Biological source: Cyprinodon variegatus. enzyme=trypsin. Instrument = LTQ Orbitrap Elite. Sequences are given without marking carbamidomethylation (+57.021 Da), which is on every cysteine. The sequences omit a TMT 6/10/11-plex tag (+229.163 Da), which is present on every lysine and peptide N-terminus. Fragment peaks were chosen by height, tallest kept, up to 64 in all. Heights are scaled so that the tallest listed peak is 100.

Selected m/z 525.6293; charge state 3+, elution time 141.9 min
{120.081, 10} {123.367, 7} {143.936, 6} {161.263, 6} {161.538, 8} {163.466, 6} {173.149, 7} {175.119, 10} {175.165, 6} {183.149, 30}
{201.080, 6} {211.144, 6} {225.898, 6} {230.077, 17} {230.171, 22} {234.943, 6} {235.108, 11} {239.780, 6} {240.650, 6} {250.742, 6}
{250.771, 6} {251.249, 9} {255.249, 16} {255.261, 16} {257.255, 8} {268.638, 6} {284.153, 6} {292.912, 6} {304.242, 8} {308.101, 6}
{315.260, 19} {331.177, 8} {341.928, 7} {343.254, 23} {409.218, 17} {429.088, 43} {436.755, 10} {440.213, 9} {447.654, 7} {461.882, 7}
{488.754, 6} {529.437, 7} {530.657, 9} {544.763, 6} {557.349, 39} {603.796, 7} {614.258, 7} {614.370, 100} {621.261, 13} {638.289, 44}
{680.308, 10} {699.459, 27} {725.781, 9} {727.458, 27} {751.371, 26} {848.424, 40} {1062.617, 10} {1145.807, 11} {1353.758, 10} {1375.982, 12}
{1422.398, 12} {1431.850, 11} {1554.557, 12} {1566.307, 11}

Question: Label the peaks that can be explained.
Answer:
614.370	b4
638.289	y5
848.424	y7
557.349	b3
183.149	internal LP-CO
699.459	a5
727.458	b5
751.371	y6
343.254	b1
230.171	intact tag
315.260	a1
409.218	y3
230.077	internal ND
621.261	y5-NH3
235.108	internal FS
175.119	y1
120.081	imm. F
440.213	internal PIND
211.144	internal LP

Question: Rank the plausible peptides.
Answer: IVDGLPINDFSR
Estimated probability: 0.99

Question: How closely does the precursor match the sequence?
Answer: Referenced to the computed m/z of 525.6295, the error is -0.4 ppm.